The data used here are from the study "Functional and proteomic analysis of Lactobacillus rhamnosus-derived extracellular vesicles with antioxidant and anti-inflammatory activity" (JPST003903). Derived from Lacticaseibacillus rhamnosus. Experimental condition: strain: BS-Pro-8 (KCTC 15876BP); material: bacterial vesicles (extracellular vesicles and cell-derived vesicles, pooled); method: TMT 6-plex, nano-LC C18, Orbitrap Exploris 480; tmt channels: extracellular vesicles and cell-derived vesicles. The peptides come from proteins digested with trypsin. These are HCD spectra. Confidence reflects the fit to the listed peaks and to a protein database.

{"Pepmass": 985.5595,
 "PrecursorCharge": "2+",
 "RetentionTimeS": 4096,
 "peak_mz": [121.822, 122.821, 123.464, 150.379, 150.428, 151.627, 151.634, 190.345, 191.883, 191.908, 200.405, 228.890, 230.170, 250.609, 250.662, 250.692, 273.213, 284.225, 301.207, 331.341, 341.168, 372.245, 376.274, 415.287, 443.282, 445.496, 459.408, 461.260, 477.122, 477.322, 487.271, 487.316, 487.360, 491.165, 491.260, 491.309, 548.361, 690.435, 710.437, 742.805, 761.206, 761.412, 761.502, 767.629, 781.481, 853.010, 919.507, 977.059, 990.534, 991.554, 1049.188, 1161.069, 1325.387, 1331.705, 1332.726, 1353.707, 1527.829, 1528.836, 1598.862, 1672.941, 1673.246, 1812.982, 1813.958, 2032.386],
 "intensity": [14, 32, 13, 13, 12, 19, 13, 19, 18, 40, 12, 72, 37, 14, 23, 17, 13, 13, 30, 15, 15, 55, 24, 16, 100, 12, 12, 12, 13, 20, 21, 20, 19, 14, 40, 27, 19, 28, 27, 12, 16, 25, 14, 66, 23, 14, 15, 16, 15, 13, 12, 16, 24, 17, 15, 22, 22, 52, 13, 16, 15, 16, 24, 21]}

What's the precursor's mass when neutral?
Using (m/z − 1.00728) × 2, the mass is 1969.104 Da.

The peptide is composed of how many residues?
19 residues.

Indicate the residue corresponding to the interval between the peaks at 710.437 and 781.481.
Subtraction gives 71.044, which matches the residue mass of alanine (A) (71.037).

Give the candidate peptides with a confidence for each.
[TMT6plex]-AAAPVAAGAAAGGDAAATK[TMT6plex]
Confidence: very high, 99%
Other candidates: nothing close

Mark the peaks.
m/z 230.170: intact tag
m/z 273.213: a1
m/z 301.207: b1
m/z 372.245: b2
m/z 376.274: y1
m/z 415.287: a3
m/z 443.282: b3
m/z 477.322: y2
m/z 548.361: y3
m/z 690.435: y5
m/z 710.437: b6
m/z 781.481: b7
m/z 919.507: y8
m/z 990.534: y9
m/z 1331.705: y14
m/z 1527.829: y16
m/z 1598.862: y17

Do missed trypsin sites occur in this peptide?
Missed cleavages: none.

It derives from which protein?
Large ribosomal subunit protein bL12 (rplL, A0A171J6U3), residues 35 to 53.

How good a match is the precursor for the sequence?
The expected m/z is 985.5572, making the error +2.3 ppm.